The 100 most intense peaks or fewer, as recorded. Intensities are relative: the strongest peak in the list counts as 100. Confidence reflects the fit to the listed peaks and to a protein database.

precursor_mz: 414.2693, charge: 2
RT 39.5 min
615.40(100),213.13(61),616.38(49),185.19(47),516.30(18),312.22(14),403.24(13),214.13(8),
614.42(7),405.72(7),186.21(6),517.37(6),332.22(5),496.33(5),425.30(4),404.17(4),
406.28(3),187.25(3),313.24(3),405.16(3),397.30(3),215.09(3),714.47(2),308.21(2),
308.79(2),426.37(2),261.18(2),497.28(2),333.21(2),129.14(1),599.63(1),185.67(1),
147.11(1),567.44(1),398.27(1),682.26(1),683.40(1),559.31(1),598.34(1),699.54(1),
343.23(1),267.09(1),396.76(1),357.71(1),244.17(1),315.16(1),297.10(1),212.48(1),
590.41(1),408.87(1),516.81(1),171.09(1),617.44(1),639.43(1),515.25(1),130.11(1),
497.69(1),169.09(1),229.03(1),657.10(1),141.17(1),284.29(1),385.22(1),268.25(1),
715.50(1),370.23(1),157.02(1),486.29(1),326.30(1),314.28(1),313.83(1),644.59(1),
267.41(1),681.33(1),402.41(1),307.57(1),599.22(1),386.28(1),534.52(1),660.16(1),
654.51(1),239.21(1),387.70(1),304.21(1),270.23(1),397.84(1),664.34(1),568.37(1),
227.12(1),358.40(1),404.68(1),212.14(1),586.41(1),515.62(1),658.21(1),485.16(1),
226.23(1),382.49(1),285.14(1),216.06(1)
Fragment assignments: a2 185.19, b2 213.13, y6 2+ 308.21, b3 312.22, y3 332.22, a4 397.30, y4 403.24, y4 isotope 404.17, b4 425.30, b5 496.33, b5 isotope 497.28, y5 516.30, y6 615.40, y6 isotope 616.38, y7 714.47, y7 isotope 715.50
Top candidate: LVVLAANK
Confidence in the match: almost certain
Formula: C38H70N10O10; Calculated mass: 826.5276 Da; Mass error: -4.3 ppm; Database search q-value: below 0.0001; Measured neutral mass: 826.524 Da

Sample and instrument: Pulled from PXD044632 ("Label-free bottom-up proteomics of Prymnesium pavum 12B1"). Sampled organism(s): Prymnesium parvum. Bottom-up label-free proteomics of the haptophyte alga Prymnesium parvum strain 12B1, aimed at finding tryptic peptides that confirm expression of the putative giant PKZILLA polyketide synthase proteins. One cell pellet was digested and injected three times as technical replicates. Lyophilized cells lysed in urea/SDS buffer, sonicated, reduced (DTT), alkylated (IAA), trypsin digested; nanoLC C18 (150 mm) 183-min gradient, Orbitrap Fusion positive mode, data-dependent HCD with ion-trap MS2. The sample: strain: 12B1; material: lyophilized cell pellet; extract: tryptic peptides (urea/SDS lysate). The protease here was trypsin. Fragmentation by CID; spectra measured on Orbitrap Fusion. MS2 resolution: low (0.5 m/z tolerance).